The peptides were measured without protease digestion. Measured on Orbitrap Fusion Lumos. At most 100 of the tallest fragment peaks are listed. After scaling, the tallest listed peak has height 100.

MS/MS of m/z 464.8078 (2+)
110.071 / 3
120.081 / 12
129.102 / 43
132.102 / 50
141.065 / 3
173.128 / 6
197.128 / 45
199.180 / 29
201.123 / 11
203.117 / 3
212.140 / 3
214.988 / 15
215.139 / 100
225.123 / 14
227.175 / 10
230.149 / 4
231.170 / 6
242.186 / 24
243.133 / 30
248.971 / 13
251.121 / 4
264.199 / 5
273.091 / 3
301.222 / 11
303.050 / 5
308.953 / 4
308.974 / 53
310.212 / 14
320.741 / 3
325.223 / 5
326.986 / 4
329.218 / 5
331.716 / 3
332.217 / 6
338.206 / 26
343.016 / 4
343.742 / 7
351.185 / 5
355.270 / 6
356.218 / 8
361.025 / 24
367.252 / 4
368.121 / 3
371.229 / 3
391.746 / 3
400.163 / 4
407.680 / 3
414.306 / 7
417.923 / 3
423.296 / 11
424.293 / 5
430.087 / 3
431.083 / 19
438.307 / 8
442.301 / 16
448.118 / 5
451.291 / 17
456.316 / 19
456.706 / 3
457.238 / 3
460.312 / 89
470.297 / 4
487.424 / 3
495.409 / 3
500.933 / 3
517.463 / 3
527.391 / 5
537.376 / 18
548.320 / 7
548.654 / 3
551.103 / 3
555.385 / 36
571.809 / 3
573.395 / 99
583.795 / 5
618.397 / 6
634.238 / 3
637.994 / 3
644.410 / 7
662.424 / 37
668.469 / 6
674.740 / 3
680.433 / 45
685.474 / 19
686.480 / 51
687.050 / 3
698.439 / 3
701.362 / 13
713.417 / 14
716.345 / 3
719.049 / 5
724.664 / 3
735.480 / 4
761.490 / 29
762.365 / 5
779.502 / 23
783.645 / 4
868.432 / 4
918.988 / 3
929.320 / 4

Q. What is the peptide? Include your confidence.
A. ELIIKTVL [99%]

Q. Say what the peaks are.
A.
132.102,y1
231.170,y2
332.217,y3
460.312,y4
573.395,y5
686.480,y6
343.742,y6++
243.133,b2
356.218,b3
698.439,b6
442.301,y4-H2O
555.385,y5-H2O
668.469,y6-H2O
225.123,b2-H2O
338.206,b3-H2O
451.291,b4-H2O
680.433,b6-H2O
779.502,b7-H2O
215.139,a2
173.128,internal TV-CO
199.180,internal LI-CO
201.123,internal TV
212.140,internal KT-H2O
227.175,internal LI
230.149,internal KT
242.186,internal IK
329.218,internal KTV
355.270,internal IIK
456.316,internal IIKT

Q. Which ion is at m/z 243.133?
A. Ion: b2. m/z: 243.133. Corresponds to the first 2 residues (EL), charge 1+.

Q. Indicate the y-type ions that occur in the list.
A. y1, y2, y3, y4, y5 and y6.